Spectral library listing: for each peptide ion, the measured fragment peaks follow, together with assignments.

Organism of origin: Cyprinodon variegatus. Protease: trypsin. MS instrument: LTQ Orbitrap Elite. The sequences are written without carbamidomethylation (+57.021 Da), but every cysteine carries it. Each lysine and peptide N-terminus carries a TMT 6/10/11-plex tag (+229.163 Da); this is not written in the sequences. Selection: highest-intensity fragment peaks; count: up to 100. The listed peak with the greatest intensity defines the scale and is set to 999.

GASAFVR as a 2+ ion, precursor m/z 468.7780
m/z=102.06, I=25;
m/z=110.07, I=194;
m/z=112.09, I=49 <Imm-R-17>;
m/z=115.09, I=30;
m/z=116.07, I=64;
m/z=120.08, I=300 <Imm-F>;
m/z=133.04, I=32;
m/z=136.08, I=114;
m/z=142.10, I=41;
m/z=158.09, I=85 <y1-17>;
m/z=173.15, I=42;
m/z=175.12, I=404 <y1>;
m/z=184.12, I=36;
m/z=186.15, I=51;
m/z=188.16, I=37;
m/z=198.09, I=21;
m/z=219.11, I=24;
m/z=219.15, I=62;
m/z=226.64, I=16;
m/z=229.17, I=22;
m/z=230.17, I=463 <intact tag>;
m/z=246.13, I=31;
m/z=247.14, I=49;
m/z=248.18, I=81;
m/z=253.24, I=683;
m/z=255.25, I=907;
m/z=255.26, I=929;
m/z=257.16, I=113 <y2-17>;
m/z=257.26, I=253;
m/z=257.27, I=298;
m/z=261.14, I=19;
m/z=261.27, I=283;
m/z=269.12, I=28;
m/z=273.21, I=38;
m/z=274.19, I=46 <y2>;
m/z=279.35, I=23;
m/z=287.13, I=28;
m/z=287.19, I=47 <b1>;
m/z=301.21, I=29;
m/z=305.16, I=17;
m/z=306.14, I=23;
m/z=318.12, I=19;
m/z=330.23, I=47 <a2>;
m/z=332.58, I=21;
m/z=336.36, I=26;
m/z=342.16, I=23;
m/z=343.25, I=34;
m/z=345.20, I=19;
m/z=350.18, I=17;
m/z=358.23, I=40 <b2>;
m/z=361.18, I=22;
m/z=367.23, I=66;
m/z=376.28, I=167;
m/z=380.24, I=20;
m/z=400.28, I=33;
m/z=404.23, I=38 <y3-17>;
m/z=405.22, I=19;
m/z=411.81, I=19;
m/z=417.26, I=20 <a3>;
m/z=420.57, I=22;
m/z=421.26, I=47 <y3>;
m/z=427.25, I=21 <b3-18>;
m/z=429.09, I=192;
m/z=430.29, I=109;
m/z=434.20, I=19;
m/z=438.27, I=88;
m/z=444.47, I=31;
m/z=444.60, I=999;
m/z=445.79, I=21;
m/z=463.23, I=21;
m/z=479.24, I=25;
m/z=487.30, I=30;
m/z=488.30, I=184 <a4>;
m/z=489.22, I=22;
m/z=492.29, I=40 <y4>;
m/z=501.36, I=28;
m/z=505.32, I=48;
m/z=515.30, I=29;
m/z=516.30, I=521 <b4>;
m/z=524.26, I=21;
m/z=529.35, I=46;
m/z=576.35, I=21;
m/z=579.33, I=56 <y5>;
m/z=592.35, I=52;
m/z=610.40, I=23;
m/z=612.39, I=39;
m/z=618.22, I=23;
m/z=635.37, I=115 <a5>;
m/z=647.32, I=23;
m/z=650.37, I=40 <y6>;
m/z=663.37, I=215 <b5>;
m/z=707.38, I=83;
m/z=733.92, I=25;
m/z=764.40, I=33;
m/z=779.42, I=106;
m/z=780.42, I=260;
m/z=781.43, I=465;
m/z=816.95, I=26;
m/z=868.90, I=26;
m/z=936.54, I=413 <parent>
Estimated confidence: 99%